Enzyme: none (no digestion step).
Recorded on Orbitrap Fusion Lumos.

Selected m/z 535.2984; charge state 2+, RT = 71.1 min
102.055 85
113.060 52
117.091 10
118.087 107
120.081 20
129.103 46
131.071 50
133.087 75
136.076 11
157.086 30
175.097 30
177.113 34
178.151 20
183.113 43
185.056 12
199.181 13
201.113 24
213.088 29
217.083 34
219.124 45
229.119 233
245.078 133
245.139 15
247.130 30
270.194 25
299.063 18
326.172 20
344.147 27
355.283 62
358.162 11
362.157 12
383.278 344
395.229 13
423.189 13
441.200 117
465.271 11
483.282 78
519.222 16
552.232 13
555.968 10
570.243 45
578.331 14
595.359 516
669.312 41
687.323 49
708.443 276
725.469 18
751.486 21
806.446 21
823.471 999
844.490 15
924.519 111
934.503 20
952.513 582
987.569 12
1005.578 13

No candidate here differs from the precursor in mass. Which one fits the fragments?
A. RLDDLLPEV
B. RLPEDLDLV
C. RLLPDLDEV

C: RLLPDLDEV.

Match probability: 0.99
Peak annotations: 102.055 imm E, 118.087 y1, 213.088 PD internal, 217.083 DE-CO internal, 229.119 y2-H2O, 245.078 DE internal, 247.130 y2, 270.194 b2, 326.172 LPD internal, 344.147 y3-H2O, 355.283 a3, 358.162 LDE internal, 362.157 y3, 383.278 b3, 441.200 PDLD internal, 570.243 PDLDE internal, 578.331 b5-NH3, 595.359 b5, 669.312 y6-H2O, 687.323 y6, 708.443 b6, 806.446 b7-NH3, 823.471 b7, 924.519 a8, 934.503 b8-H2O, 952.513 b8